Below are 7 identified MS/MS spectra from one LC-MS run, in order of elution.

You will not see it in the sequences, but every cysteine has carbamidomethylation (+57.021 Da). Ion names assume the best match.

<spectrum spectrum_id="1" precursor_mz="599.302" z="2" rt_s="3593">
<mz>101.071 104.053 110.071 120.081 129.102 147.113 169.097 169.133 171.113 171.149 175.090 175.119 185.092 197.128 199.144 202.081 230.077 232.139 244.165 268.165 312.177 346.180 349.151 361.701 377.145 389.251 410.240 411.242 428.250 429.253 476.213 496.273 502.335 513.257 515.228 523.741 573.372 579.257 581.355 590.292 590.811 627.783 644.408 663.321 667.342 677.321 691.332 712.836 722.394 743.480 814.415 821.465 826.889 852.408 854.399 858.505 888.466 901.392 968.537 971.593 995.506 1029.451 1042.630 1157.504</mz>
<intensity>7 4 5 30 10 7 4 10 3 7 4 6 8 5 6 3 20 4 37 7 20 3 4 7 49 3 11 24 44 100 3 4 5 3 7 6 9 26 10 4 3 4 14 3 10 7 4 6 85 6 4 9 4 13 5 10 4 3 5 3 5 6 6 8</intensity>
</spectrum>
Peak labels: 722.39: y6 | 377.15: b3 | 120.08: imm F | 230.08: b2 | 312.18: y2 | 821.47: y7 | 361.70: y6 2+ | 175.12: y1 | 968.54: y8 | 110.07: imm H | 349.15: a3 | 476.21: b4 | 202.08: a2
Peptide: NDFVPVVDHR
Match probability: 0.99
PTMs: none; Precursor neutral mass: 1196.589 Da

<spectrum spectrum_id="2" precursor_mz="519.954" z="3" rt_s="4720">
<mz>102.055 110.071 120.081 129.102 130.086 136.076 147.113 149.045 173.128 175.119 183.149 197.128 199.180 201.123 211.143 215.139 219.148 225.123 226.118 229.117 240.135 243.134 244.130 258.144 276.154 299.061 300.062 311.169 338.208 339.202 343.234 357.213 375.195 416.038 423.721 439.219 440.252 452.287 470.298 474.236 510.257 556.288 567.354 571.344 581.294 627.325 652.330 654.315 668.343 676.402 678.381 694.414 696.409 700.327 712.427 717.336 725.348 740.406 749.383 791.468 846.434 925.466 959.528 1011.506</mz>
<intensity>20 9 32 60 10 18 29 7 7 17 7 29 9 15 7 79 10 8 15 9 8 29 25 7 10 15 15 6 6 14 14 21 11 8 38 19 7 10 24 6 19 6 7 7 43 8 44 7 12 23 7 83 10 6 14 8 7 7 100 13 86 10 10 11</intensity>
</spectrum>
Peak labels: 749.38: y7 | 846.43: y8 | 694.41: b6-H2O | 215.14: a2 | 129.10: y1-H2O | 652.33: y6 | 581.29: y5 | 423.72: y8 2+ | 243.13: b2 | 147.11: y1 | 244.13: DK internal | 470.30: LLDK internal | 357.21: LDK internal | 102.06: a1 | 510.26: y4 | 439.22: y3 | 136.08: imm Y | 201.12: LD-CO internal | 712.43: b6 | 791.47: b7-H2O | 375.20: y7 2+ | 959.53: y9 | 130.09: y1-NH3 | 276.15: y2 | 229.12: LD internal | 240.14: PAA internal | 225.12: b2-H2O | 211.14: LP internal | 183.15: LP-CO internal | 258.14: y2-H2O | 311.17: PAAA internal | 338.21: b3-H2O | 474.24: PAAAY internal
Peptide: ELLDKLPPAAAYEK
Match probability: 0.99
PTMs: none; Precursor neutral mass: 1556.840 Da

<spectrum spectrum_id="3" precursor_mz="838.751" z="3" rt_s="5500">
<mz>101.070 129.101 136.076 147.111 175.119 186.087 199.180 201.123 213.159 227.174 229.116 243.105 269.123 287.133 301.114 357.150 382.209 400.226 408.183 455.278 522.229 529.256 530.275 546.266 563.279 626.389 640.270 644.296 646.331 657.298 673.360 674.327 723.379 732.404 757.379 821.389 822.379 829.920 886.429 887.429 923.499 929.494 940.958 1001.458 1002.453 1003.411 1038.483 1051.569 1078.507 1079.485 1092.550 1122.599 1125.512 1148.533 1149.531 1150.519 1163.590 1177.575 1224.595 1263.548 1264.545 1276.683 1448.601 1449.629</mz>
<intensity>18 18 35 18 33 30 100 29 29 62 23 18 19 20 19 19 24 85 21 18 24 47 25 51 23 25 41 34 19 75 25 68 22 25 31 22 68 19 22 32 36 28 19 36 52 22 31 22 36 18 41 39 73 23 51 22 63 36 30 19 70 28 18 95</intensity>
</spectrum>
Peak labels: 1125.51: y10 | 1078.51: b9 | 1177.58: b10 | 136.08: imm Y | 887.43: b16-H2O 2+ | 1038.48: y9 | 1224.60: y11 | 201.12: a2 | 229.12: b2 | 723.38: y6 | 940.96: y17 2+ | 147.11: y1 | 129.10: y1-H2O
Peptide: DLYNKDISEVIVSGEEGYREAK
Match probability: 0.90
PTMs: none; Precursor neutral mass: 2513.231 Da
Likely interfering peptide: ILGQDFDELDEPQR/2 at m/z 837.90, with 175.12: y1 | 227.17: b2 | 644.30: y5 | 757.38: y6 | 886.43: y7 | 1263.55: y10

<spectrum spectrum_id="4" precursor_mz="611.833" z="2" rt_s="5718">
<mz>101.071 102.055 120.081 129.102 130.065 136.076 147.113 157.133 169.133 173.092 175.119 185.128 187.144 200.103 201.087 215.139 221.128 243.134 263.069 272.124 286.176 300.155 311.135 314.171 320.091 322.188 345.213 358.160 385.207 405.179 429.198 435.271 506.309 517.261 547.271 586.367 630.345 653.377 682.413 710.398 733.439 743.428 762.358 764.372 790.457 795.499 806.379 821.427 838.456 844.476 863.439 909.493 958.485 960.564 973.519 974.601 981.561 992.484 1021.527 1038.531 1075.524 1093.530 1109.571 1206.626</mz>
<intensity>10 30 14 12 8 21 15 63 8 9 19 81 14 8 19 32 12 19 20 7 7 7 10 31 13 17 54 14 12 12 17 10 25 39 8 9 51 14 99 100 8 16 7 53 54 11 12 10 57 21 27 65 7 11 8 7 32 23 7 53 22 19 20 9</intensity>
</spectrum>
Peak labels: 710.40: y6 | 185.13: b2 | 909.49: y8 | 157.13: a2 | 838.46: y7 | 1038.53: y9 | 314.17: b3 | 102.06: imm E | 506.31: y4 | 1109.57: y10 | 175.12: y1 | 322.19: y2 | 653.38: y5 | 120.08: imm F | 385.21: b4 | 435.27: y3 | 101.07: imm Q | 821.43: y7-NH3 | 272.12: AEA internal | 286.18: a3
Peptide: LAEAQGFAIFR
Match probability: 0.99
PTMs: none; From protein: Regulator of flagellar and motility genes, also regulates rem (visR, Q1MLG2); Species: Rhizobium johnstonii; Precursor neutral mass: 1221.651 Da
Likely interfering peptide: YFRPAEVETLLGDPTK/3 at m/z 612.66, with 147.11: y1 | 345.21: y3 | 517.26: y5 | 630.35: y6 | 743.43: y7 | 764.37: b6 | 844.48: y8 | 863.44: b7 | 973.52: y9 | 992.48: b8 | 1093.53: b9

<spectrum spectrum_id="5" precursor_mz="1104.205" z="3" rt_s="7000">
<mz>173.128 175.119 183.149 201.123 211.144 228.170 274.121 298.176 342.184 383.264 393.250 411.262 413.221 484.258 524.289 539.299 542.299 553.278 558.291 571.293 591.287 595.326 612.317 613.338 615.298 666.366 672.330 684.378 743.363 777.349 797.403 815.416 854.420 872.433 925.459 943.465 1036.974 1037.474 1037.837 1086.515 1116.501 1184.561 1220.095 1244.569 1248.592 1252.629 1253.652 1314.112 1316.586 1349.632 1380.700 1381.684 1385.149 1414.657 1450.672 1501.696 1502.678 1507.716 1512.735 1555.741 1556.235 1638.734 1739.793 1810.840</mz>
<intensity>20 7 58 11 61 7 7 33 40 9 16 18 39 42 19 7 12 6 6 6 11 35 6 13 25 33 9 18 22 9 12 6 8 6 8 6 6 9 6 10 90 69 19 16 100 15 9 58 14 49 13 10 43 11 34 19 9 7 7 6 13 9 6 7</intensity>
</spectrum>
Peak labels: 1248.59: y26 2+ | 1116.50: y12 | 1184.56: y24 2+ | 211.14: LP internal | 183.15: LP-CO internal | 1314.11: y27 2+ | 1349.63: y28 2+ | 1385.15: y29 2+ | 484.26: PIMAA internal | 342.18: PIM internal | 413.22: PIMA internal | 595.33: b6-H2O | 1450.67: y30 2+ | 666.37: b7-H2O | 298.18: b3 | 615.30: PIMAAM internal | 173.13: a2 | 1501.70: y16 | 524.29: b5-H2O | 1220.10: y25 2+ | 684.38: b7 | 411.26: b4 | 1244.57: y13 | 393.25: b4-H2O | 613.34: b6 | 1556.24: y32 2+ M+1 | 542.30: b5 | 797.40: b8-H2O | 201.12: b2 | 1414.66: y15 | 591.29: y6 | 1086.52: y22 2+ | 1638.73: y17 | 1037.47: y21 2+ M+1 | 383.26: a4 | 777.35: y8 | 854.42: b9-H2O | 925.46: b10-H2O | 274.12: MAA internal | 175.12: y1 | 1810.84: y19 | 815.42: b8 | 1036.97: y21 2+ | 1555.74: y32 2+ | 558.29: PVVFD internal | 943.47: b10 | 872.43: b9 | 1739.79: y18
Peptide: SLPIMAAMGAPVVFDATHSVAQPGGQGESSGGQR
Match probability: 0.99
PTMs: none; From protein: 2-dehydro-3-deoxyphosphooctonate aldolase (kdsA, Q1MH37); Species: Rhizobium johnstonii; Precursor neutral mass: 3309.593 Da

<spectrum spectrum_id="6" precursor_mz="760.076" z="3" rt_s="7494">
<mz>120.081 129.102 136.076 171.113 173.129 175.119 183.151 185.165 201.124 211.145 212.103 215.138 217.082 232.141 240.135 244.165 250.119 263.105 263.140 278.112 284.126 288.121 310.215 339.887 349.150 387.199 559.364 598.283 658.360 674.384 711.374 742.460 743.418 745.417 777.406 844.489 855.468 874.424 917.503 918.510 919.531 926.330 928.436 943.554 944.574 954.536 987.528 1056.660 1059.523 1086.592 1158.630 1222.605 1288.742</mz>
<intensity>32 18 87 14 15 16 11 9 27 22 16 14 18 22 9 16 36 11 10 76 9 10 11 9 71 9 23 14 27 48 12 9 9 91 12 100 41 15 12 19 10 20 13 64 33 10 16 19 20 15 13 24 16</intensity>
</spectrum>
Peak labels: 844.49: y8 | 745.42: y7 | 136.08: imm Y | 278.11: b2 | 349.15: b3 | 943.55: y9 | 674.38: y6 | 250.12: a2 | 658.36: b6 | 201.12: VT internal | 559.36: y5 | 232.14: y2 | 211.15: PL internal | 1059.52: b10 | 1056.66: y10 | 217.08: TD internal | 175.12: y1 | 874.42: b8 | 173.13: VT-CO internal | 171.11: VA internal | 215.14: TI internal | 183.15: PL-CO internal | 310.22: PLV internal | 288.12: ADT internal
Peptide: NYAPLVTDGQYLVVADTILGR
Match probability: 0.99
PTMs: none; From protein: Uncharacterized protein (RL0241, Q1MMS2); Species: Rhizobium johnstonii; Precursor neutral mass: 2277.206 Da

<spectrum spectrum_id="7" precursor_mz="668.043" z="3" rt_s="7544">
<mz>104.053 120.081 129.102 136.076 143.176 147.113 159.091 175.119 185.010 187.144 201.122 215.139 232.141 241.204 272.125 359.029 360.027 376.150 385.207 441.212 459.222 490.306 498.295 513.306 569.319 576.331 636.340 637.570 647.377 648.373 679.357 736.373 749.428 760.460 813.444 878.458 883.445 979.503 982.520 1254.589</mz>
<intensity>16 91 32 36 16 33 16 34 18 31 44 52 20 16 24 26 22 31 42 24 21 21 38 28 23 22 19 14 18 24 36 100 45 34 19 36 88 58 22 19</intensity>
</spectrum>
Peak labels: 736.37: y8 | 120.08: imm F | 883.45: y9 | 215.14: b2 | 679.36: y7 | 175.12: y1 | 187.14: a2 | 513.31: b5 | 982.52: y10 | 232.14: y2
Peptide: TLANLPPLVTVFGGSGFVGR
Match probability: 0.90
PTMs: none; Precursor neutral mass: 2001.107 Da

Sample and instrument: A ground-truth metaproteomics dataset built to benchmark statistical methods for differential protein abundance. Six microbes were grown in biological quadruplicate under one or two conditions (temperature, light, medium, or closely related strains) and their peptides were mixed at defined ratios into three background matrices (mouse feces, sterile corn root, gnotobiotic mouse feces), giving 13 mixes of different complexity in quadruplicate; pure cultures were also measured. Proteolytic enzyme: trypsin. The peptide ions were fragmented by HCD; the mass spectrometer was Orbitrap Exploris 480.